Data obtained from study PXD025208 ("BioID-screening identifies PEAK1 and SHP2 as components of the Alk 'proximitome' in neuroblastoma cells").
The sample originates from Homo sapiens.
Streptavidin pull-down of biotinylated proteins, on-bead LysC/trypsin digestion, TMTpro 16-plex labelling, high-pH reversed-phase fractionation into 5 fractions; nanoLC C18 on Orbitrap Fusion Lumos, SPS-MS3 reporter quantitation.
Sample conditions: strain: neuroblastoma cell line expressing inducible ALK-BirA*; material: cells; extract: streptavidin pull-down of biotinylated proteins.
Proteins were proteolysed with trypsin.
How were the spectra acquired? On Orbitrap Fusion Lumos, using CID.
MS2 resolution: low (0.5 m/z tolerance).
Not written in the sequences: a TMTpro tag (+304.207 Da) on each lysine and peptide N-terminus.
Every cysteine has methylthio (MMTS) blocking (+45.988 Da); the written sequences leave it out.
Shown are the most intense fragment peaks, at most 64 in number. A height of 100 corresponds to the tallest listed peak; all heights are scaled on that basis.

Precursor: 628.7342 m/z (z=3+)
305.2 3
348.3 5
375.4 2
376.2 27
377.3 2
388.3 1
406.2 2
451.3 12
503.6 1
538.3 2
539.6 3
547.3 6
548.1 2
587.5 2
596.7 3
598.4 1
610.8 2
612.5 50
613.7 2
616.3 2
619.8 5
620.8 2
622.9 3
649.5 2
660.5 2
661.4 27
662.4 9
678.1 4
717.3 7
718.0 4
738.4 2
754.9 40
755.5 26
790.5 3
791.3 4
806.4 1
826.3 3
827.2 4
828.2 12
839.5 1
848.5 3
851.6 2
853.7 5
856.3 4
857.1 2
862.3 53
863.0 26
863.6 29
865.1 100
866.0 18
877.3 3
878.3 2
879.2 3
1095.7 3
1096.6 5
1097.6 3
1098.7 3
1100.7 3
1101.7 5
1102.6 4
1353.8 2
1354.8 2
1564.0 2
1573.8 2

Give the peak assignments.
451.3  y1
661.4  y3
649.5  y6++
1354.8  y7
678.1  y7++
754.9  y9++
376.2  b1
587.5  b4
791.3  b6
612.5  b7++
717.3  b9++
348.3  a1
622.9  precursor-H2O+++
377.3  b1 isotope
662.4  y3 isotope

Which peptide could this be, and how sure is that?
APGGGFKPIK (prob. 99%)

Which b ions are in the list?
b1, b4, b6, b7 and b9.